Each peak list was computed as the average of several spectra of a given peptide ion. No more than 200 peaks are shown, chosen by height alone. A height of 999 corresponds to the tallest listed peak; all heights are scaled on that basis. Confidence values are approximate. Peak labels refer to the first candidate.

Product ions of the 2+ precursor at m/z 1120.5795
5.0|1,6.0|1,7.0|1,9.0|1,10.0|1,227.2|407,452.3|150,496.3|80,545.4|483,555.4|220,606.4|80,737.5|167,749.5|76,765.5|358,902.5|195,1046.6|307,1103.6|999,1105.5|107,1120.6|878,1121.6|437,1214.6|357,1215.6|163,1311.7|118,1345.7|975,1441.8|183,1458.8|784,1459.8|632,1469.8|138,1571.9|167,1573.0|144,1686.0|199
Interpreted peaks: 1103.6 y(12), 1345.7 y(14), 1458.8 y(15), 1459.8 y(15) M+1, 545.4 y(6), 227.2 b(2), 765.5 b(7)-17, 1214.6 y(13)-17, 1046.6 y(11), 555.4 b(5), 1686.0 y(17), 902.5 y(9), 1441.8 y(15)-17, 1571.9 y(16), 1215.6 y(13)-17 M+1, 1573.0 y(16) M+1
Candidates, best first:
1. LLEAQNIINQGGSIEDAANAAK (highly likely, 90%)
Modified residues: none | Elemental formula: C94H158N28O35 | Calculated monoisotopic mass: 2239.1444 Da | Share of listed intensity explained: 75% | Order not fixed by the main ion series: E3-Q5, N9-Q10, G12-S13, I14-D16, A17-K22

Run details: Sampled organism(s): Zea mays. For these spectra the fragmentation method was HCD. Fragment masses are of low resolution, good to about 0.5 m/z.